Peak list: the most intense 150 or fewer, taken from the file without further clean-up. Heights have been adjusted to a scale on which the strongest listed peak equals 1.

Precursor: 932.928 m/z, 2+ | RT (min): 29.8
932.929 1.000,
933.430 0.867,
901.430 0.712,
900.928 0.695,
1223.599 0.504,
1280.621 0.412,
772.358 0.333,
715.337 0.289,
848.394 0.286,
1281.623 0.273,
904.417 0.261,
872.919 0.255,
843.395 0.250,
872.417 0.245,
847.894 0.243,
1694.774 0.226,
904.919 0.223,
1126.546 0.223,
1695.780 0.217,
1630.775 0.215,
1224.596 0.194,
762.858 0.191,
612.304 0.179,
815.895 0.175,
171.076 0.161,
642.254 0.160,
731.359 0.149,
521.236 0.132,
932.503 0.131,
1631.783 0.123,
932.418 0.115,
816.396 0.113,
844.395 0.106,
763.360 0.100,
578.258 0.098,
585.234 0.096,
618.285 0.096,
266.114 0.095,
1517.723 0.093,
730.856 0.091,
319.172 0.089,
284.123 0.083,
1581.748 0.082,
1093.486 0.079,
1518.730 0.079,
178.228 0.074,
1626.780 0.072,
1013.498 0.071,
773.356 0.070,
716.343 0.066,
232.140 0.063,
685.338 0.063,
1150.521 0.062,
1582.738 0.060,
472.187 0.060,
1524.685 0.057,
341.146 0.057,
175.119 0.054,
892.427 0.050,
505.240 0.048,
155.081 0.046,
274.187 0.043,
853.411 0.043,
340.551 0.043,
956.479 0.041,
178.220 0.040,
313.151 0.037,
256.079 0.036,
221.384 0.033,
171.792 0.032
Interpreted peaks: [(175.12, "y1"), (232.14, "y2"), (319.17, "y3"), (505.24, "y5"), (618.29, "y6"), (715.34, "y7"), (772.36, "y8"), (843.40, "y9"), (956.48, "y10"), (1013.50, "y11"), (1126.55, "y12"), (1223.60, "y13"), (612.30, "y13++"), (1280.62, "y14"), (762.86, "y16++"), (1694.77, "y18"), (847.89, "y18++"), (904.42, "y19++"), (171.08, "b2"), (284.12, "b3"), (341.15, "b4"), (585.23, "b6"), (642.25, "b7"), (1150.52, "b13"), (730.86, "y16-CH4SO++"), (1517.72, "y17-CH4SO"), (1630.78, "y18-CH4SO"), (815.90, "y18-CH4SO++"), (872.42, "y19-CH4SO++"), (266.11, "b3-H2O"), (521.24, "b6-CH4SO"), (578.26, "b7-CH4SO"), (313.15, "a4"), (900.93, "precursor-CH4SO++"), (932.93, "precursor++"), (155.08, "int GP"), (472.19, "int P[+15.9949]GPM[+15.9949]G"), (716.34, "y7 M+1"), (731.36, "y16-CH4SO++ M+1"), (763.36, "y16++ M+1"), (773.36, "y8 M+1"), (816.40, "y18-CH4SO++ M+1"), (844.40, "y9 M+1"), (848.39, "y18++ M+1"), (872.92, "y19-CH4SO++ M+1"), (901.43, "precursor-CH4SO++ M+1"), (904.92, "y19++ M+1"), (933.43, "precursor++ M+1"), (1224.60, "y13 M+1"), (1281.62, "y14 M+1"), (1518.73, "y17-CH4SO M+1"), (1631.78, "y18-CH4SO M+1"), (1695.78, "y18 M+1")]
Top hit: GP[+15.9949]P[+15.9949]GPM[+15.9949]GPP[+15.9949]GLAGPP[+15.9949]GESGR
Probability correct: 0.45
Close rivals: GP[+15.9949]P[+15.9949]GP[+15.9949]MGPP[+15.9949]GLAGPP[+15.9949]GESGR, 0.30
Positional isomers that this scan does not fully resolve.

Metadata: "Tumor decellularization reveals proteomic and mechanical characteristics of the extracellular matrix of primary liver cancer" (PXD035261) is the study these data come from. The sample material stems from Homo sapiens. Protein cleavage by trypsin. Fragmentation by HCD; spectra measured on Orbitrap Fusion Lumos.